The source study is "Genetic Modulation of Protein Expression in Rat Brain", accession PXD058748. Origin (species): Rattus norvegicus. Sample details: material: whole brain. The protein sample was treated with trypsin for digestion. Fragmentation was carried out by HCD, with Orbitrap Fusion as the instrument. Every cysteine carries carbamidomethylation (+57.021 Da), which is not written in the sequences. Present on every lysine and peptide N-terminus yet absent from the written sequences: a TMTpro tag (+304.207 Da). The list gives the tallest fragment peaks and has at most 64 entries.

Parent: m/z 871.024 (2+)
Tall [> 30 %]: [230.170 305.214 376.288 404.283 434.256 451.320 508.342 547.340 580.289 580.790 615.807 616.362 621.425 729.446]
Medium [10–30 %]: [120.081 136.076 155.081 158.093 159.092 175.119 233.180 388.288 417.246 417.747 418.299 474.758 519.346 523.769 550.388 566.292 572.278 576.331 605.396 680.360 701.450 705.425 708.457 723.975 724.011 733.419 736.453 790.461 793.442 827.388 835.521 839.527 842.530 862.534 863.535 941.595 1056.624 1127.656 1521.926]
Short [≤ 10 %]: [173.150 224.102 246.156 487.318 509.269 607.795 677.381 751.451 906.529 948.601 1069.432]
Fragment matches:
305.214,whole tag
376.288,a1
404.283,b1
451.320,y1
487.318,b2-CH4SO
550.388,y2
616.362,b3-CH4SO
621.425,y3
680.360,b3
729.446,b4-CH4SO
736.453,y4
793.442,b4
835.521,y5
842.530,b5-CH4SO
906.529,b5
941.595,b6-CH4SO
948.601,y6
1056.624,b7-CH4SO
1127.656,b8-CH4SO
Ranked matches: {"VM[Oxidation]EIIVDAVK": "99%"}
Modified residues: oxidation on M2
Elemental formula: C66[13C]14H139N13[15N]4O22S
Monoisotopic mass: 1740.0352 Da
Explained intensity: 44%
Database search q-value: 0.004
Residues the ladder does not order: M2-E3